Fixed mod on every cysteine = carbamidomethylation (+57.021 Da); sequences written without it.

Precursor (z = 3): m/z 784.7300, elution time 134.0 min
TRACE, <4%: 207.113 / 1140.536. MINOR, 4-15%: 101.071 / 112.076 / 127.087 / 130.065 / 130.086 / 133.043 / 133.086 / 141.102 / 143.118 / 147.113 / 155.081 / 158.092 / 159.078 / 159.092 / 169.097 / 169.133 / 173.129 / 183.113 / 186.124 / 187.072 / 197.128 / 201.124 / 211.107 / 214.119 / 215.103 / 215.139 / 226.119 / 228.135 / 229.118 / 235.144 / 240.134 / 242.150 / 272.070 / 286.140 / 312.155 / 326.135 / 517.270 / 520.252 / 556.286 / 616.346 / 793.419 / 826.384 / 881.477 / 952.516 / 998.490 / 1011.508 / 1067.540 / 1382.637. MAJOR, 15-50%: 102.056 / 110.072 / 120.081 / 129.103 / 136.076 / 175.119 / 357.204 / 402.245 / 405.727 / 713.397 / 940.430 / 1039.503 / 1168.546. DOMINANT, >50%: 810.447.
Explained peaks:
y1 +R: 175.12
y3 +LN: 402.25
y4 +D: 517.27
y5 +V: 616.35
y6 +P: 713.40
y6++: 357.20
y7 +P: 810.45
y7++: 405.73
y8 +A: 881.48
y9 +A: 952.52
y10 +D: 1067.54
y1-NH3: 158.09
y7-NH3: 793.42
b2-NH3: 272.07
b7-NH3: 826.38
b8-NH3: 940.43
b9-NH3: 1039.50
b9-NH3++: 520.25
b10-NH3: 1168.55
b12-NH3: 1382.64
a1: 133.04
int. AP-CO: 141.10
int. DA-CO: 159.08
int. AP: 169.10
int. PV-CO: 169.13
int. NV-CO: 186.12
int. DA: 187.07
int. PV: 197.13
int. VE-CO: 201.12
int. VE-H2O: 211.11
int. NV: 214.12
int. VD: 215.10
int. LN: 228.14
int. VE: 229.12
int. AAP: 240.13
int. QL: 242.15
int. LGD: 286.14
int. PVD: 312.16
imm(Q): 101.07
imm(E): 102.06
Proposed peptide: CQLGDRLNVEVDAAPPVDLNR isolated at M+1 (90%)
PTMs: only the fixed ones; Chemical formula: C98H163N31O34S; Calculated mass: 2350.1699 Da; Bond coverage: 9 of 20; Protein match: Keratin, type I cuticular Ha5 (KRT35, Q92764); Protein positions: 244-264; Species: Homo sapiens; Measured neutral mass: 2351.168 Da (M+1 peak); Order not fixed by the main ion series: C1-V11, L19-N20

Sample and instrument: Biological source: Homo sapiens. Sample details: material: peripheral blood mononuclear cells; treatment: inflammatory stimulation; extract: nuclear proteins; method: Q Exactive LC-MS/MS. Digestion enzyme: trypsin. Fragmentation was carried out by HCD.